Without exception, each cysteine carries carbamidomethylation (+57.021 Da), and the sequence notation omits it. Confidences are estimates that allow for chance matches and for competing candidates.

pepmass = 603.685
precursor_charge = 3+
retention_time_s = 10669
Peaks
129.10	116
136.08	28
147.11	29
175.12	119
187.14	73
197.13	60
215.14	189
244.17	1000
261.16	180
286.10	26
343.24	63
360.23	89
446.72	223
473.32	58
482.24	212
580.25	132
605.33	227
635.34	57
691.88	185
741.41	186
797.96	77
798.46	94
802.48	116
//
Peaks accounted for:
175.12 → y1
187.14 → a2
197.13 → b2-H2O
215.14 → b2
635.34 → y10(2+)
691.88 → y11(2+)
741.41 → y12(2+)
797.96 → y13(2+)
798.46 → y13(2+) M+1
What it could be:
1. LTIVLITHEMDVIRR, 0.90
Mods: none
Elemental formula: C80H141N23O22S
Calculated monoisotopic mass: 1808.0342 Da
Share of listed intensity explained: 29%
Bonds covered: 5 of 14
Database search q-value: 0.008
Protein's organism: Pseudomonas putida

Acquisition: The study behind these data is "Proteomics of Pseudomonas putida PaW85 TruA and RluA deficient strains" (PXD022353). Sample: Pseudomonas putida KT2440. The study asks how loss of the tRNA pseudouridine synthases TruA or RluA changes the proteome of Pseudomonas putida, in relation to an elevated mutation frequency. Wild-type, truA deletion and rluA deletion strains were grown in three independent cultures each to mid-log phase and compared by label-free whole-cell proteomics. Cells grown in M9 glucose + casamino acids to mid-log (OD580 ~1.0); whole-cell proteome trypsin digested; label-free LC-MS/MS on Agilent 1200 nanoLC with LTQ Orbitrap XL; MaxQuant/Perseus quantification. Sample details: strain: PaW85 (KT2440 isogenic); material: whole cells; genotype: wild type; medium: M9 glucose + casamino acids; time: mid-log phase. Cleaved with trypsin. Instrument used: LTQ Orbitrap XL.